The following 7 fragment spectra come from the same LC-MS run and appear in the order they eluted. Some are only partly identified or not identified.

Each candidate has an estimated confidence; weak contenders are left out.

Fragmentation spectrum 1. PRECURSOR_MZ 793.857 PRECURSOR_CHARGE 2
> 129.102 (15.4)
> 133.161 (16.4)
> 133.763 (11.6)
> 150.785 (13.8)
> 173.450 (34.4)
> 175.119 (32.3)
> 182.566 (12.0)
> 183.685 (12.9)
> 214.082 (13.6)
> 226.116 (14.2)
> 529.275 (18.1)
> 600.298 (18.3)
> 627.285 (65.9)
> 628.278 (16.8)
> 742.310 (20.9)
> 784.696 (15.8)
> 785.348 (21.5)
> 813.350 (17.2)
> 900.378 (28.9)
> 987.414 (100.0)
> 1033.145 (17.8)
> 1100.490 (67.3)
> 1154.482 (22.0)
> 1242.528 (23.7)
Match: DENKLSSAN[Deamidated]GHEER [98%]
Peak labels:
175.12	y_1
627.29	y_5
742.31	y_6
813.35	y_7
900.38	y_8
987.41	y_9
1100.49	y_10
600.30	b_5
785.35	p-NH3++

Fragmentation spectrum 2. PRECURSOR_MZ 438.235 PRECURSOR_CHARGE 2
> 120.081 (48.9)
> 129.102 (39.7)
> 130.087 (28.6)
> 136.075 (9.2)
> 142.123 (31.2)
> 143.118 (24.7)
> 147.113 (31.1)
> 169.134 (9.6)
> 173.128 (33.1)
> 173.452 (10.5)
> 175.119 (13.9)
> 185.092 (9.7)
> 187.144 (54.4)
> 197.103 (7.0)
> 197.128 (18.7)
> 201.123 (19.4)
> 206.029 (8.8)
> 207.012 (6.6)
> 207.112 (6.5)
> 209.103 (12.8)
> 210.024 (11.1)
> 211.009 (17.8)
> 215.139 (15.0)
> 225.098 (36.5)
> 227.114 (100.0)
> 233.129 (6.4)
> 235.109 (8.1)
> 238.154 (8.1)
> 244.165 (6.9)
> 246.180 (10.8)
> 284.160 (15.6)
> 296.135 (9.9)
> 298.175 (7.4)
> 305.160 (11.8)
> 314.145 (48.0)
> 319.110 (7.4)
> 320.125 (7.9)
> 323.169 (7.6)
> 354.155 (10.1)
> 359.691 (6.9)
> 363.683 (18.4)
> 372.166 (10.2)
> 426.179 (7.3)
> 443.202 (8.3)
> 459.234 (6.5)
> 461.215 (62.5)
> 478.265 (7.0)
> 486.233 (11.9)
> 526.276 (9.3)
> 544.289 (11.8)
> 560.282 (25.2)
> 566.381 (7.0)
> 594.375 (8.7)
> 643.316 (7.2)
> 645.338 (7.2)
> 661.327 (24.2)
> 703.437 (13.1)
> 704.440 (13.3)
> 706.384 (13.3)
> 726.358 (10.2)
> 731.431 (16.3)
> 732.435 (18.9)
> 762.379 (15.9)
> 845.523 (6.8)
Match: ITTVFSHA [99%]
Peak labels:
227.11	y_2
314.15	y_3
461.22	y_4
560.28	y_5
661.33	y_6
762.38	y_7
215.14	b_2
209.10	y_2-H2O
296.14	y_3-H2O
443.20	y_4-H2O
643.32	y_6-H2O
197.13	b_2-H2O
298.18	b_3-H2O
187.14	a_2
354.16	internal-FSH-H2O
372.17	internal-FSH
120.08	F immonium

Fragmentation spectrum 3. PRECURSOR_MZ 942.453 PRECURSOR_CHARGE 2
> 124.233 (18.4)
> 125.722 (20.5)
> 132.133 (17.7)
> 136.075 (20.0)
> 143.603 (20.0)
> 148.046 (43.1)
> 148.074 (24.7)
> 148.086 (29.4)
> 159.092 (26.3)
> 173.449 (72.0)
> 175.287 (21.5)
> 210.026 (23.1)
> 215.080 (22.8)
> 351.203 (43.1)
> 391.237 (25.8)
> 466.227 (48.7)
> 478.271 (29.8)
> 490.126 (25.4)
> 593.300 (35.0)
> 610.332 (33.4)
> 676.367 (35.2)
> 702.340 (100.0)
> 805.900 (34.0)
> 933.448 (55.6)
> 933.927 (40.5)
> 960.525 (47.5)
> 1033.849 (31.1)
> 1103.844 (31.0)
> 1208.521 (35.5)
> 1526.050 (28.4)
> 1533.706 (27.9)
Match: WSYEDKDQRPLN[Deamidated]GFK [60%]; anything else [40%]
Peak labels:
351.20	y_3
466.23	y_4
676.37	y_6
960.53	y_8
805.90	y_13++
1208.52	b_9
1533.71	b_12
933.45	p-H2O++
933.93	p-NH3++
136.08	Y immonium
159.09	W immonium

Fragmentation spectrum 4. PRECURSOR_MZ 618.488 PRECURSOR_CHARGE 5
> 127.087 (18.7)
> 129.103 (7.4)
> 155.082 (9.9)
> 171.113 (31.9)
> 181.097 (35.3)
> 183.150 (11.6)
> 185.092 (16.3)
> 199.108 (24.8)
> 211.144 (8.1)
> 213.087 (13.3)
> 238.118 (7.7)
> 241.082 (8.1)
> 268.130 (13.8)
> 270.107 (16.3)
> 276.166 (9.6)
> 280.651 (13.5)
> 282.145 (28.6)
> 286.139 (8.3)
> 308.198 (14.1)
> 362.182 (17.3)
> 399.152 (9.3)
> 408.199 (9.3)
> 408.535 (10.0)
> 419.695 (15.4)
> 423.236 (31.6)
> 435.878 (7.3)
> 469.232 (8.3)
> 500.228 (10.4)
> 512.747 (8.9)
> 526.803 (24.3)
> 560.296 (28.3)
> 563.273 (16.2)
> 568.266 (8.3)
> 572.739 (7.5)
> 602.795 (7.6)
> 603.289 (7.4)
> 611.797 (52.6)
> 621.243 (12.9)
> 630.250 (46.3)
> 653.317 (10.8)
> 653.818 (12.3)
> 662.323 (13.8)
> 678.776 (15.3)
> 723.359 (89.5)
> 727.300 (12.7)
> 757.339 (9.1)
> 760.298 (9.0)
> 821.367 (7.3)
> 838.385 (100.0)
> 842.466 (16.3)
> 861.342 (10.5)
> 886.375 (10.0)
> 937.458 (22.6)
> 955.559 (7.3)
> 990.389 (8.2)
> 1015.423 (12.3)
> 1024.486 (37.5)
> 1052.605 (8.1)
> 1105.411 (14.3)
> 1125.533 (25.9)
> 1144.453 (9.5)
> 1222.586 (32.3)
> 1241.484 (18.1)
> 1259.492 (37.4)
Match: GPDETKEEEEDPPLPTTPTSVN[Deamidated]YHFTR as its M+1 isotope [90%]
Peak labels:
276.17	y_2
423.24	y_3
560.30	y_4
280.65	y_4++
723.36	y_5
362.18	y_5++
838.39	y_6
419.70	y_6++
937.46	y_7
469.23	y_7++
1024.49	y_8
512.75	y_8++
1125.53	y_9
563.27	y_9++
1222.59	y_10
611.80	y_10++
408.20	y_10+++
662.32	y_11++
155.08	b_2
270.11	b_3
399.15	b_4
757.34	b_7
886.38	b_8
1015.42	b_9
572.74	b_10++
1259.49	b_11
630.25	b_11++
678.78	b_12++
727.30	b_13++
602.80	y_10-H2O++
603.29	y_10-NH3++
653.32	y_11-H2O++
1241.48	b_11-H2O
621.24	b_11-H2O++
127.09	a_2
171.11	internal-PT-CO
181.10	internal-PT-H2O
183.15	internal-PL-CO
185.09	internal-PD-CO
199.11	internal-PT
211.14	internal-PL
213.09	internal-PD
268.13	internal-PTS-H2O
286.14	internal-PTS
308.20	internal-PPL
408.54	y_10+++ 13C
653.82	y_11-H2O++ 13C

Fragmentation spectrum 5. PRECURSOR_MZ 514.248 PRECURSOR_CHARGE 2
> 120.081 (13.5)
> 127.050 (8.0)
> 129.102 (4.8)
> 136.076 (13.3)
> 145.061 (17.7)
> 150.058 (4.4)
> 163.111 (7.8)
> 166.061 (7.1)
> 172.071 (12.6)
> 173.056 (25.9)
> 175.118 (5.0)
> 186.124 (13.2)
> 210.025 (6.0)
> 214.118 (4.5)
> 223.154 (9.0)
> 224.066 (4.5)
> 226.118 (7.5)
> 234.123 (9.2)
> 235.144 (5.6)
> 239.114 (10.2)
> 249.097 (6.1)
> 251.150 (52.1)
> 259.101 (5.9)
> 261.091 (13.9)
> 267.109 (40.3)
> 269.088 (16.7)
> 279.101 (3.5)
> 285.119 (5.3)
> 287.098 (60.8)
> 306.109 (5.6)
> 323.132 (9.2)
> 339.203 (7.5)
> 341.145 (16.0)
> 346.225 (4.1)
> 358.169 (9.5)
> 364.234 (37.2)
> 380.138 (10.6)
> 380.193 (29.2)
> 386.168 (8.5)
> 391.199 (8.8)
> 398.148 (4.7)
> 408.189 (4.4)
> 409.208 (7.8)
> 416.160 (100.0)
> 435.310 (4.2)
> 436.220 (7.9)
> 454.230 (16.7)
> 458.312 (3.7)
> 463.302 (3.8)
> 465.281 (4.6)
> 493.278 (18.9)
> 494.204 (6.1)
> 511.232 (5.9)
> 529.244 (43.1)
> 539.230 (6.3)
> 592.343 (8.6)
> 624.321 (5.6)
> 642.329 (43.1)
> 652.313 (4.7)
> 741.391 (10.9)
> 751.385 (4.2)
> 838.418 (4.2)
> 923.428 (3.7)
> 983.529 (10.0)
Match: DGNVLLHEM [99%]
Peak labels:
150.06	y_1
279.10	y_2
416.16	y_3
529.24	y_4
642.33	y_5
741.39	y_6
173.06	b_2
287.10	b_3
386.17	b_4
261.09	y_2-H2O
398.15	y_3-H2O
511.23	y_4-H2O
624.32	y_5-H2O
838.42	y_7-NH3
269.09	b_3-H2O
145.06	a_2
259.10	a_3
358.17	a_4
172.07	internal-GN
186.12	internal-NV-CO
214.12	internal-NV
223.15	internal-LH-CO
239.11	internal-HE-CO
249.10	internal-HE-H2O
251.15	internal-LH
267.11	internal-HE
364.23	internal-LLH
380.19	internal-LHE
463.30	internal-VLLH
493.28	internal-LLHE

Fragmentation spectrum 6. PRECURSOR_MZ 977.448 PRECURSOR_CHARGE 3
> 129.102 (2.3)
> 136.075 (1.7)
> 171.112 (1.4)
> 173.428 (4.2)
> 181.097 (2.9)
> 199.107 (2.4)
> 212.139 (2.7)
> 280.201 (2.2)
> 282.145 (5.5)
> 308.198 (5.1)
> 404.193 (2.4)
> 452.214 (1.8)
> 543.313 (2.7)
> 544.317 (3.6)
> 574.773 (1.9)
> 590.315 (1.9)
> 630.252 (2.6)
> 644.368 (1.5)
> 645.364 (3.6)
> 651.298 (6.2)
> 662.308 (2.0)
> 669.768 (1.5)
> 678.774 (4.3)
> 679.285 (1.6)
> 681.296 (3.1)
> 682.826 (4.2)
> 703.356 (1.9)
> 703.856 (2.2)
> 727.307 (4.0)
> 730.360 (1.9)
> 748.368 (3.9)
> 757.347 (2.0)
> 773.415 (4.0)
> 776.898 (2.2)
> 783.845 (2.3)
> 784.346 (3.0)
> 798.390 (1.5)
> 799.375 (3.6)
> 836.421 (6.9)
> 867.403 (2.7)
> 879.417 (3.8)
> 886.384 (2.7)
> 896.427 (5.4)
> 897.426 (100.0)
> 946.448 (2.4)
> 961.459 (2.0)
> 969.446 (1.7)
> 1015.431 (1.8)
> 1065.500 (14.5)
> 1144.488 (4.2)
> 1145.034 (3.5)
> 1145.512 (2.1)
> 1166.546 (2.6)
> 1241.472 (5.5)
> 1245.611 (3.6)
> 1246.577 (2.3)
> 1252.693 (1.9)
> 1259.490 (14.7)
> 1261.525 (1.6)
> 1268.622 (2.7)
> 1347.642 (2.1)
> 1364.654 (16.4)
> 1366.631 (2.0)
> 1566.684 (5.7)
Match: GPDETKEEEEDPPLPTTPTSVNYHFT [90%]
Peak labels:
404.19	y_3
681.30	y_5
867.40	y_7
1065.50	y_9
1166.55	y_10
1364.65	y_12
682.83	y_12++
836.42	y_15++
757.35	b_7
886.38	b_8
1015.43	b_9
1259.49	b_11
630.25	b_11++
678.77	b_12++
727.31	b_13++
1566.68	b_14
783.85	b_14++
574.77	y_10-H2O++
1347.64	y_12-NH3
730.36	y_13-H2O++
1241.47	b_11-H2O
669.77	b_12-H2O++
308.20	internal-PPL
136.08	Y immonium
784.35	b_14++ 13C

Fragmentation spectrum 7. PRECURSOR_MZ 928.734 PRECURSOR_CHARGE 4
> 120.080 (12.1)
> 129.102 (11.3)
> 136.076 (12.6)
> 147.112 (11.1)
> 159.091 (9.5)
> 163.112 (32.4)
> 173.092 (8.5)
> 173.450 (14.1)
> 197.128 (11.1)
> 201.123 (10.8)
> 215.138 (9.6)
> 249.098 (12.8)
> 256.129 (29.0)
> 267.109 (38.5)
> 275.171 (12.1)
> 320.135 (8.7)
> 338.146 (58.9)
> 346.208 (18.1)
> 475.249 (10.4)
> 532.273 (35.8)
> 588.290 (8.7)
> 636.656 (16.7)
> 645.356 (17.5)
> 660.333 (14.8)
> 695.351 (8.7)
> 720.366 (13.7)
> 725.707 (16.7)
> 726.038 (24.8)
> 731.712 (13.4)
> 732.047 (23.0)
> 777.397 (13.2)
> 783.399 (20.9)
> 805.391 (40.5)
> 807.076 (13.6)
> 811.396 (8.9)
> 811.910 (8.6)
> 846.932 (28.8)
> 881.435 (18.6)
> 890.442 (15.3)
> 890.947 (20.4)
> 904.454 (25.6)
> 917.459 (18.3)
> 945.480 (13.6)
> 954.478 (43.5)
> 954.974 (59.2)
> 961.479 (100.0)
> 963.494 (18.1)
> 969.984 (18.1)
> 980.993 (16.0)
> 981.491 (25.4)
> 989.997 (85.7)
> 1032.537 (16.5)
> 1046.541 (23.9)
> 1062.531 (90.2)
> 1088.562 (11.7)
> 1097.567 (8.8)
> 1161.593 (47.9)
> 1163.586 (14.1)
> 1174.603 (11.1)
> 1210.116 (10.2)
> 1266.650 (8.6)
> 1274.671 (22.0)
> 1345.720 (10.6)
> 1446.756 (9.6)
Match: EHAPFLVANATHIYGASAGALTATALVTGVC[Carbamidomethyl]LGEAGAK as its M+2 isotope [99%]
Peak labels:
147.11	y_1
275.17	y_3
346.21	y_4
475.25	y_5
532.27	y_6
645.36	y_7
805.39	y_8
904.45	y_9
961.48	y_10
1062.53	y_11
1161.59	y_12
1274.67	y_13
1345.72	y_14
1446.76	y_15
267.11	b_2
338.15	b_3
695.35	b_6
811.40	b_15++
846.93	b_16++
890.44	b_17++
954.48	b_19++
636.66	b_19+++
990.00	b_20++
660.33	b_20+++
1046.54	b_21++
731.71	b_22+++
129.10	y_1-H2O
201.12	y_2-NH3
249.10	b_2-H2O
320.14	b_3-H2O
1032.54	b_10-H2O
881.44	b_17-H2O++
917.46	b_18-NH3++
945.48	b_19-H2O++
980.99	b_20-H2O++
981.49	b_20-NH3++
1088.56	b_22-NH3++
1174.60	b_24-NH3++
1210.12	b_25-NH3++
1266.65	b_26-NH3++
173.09	internal-AT
197.13	internal-LT-H2O
215.14	internal-LT
120.08	F immonium
136.08	Y immonium
732.05	b_22+++ 13C
890.95	b_17++ 13C
954.97	b_19++ 13C

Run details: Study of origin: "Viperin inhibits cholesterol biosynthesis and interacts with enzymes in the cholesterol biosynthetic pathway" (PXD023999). The sample analysed here came from Homo sapiens. The study asks how the antiviral protein viperin affects cholesterol biosynthesis and which proteins it binds. FLAG-tagged viperin or empty vector was expressed in HEK293T cells, and anti-FLAG immunoprecipitates were analysed by label-free proteomics in triplicate to define the viperin interactome. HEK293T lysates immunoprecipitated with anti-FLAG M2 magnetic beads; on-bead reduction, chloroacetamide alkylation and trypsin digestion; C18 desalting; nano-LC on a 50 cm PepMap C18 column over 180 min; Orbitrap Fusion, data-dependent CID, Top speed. Sample details: strain: HEK293T; material: cells; genotype: 3x-FLAG-viperin overexpression; treatment: anti-FLAG pull-down; extract: anti-FLAG immunoprecipitation. Enzymatic digestion was performed using trypsin. Instrument: Orbitrap Fusion (fragmentation by HCD).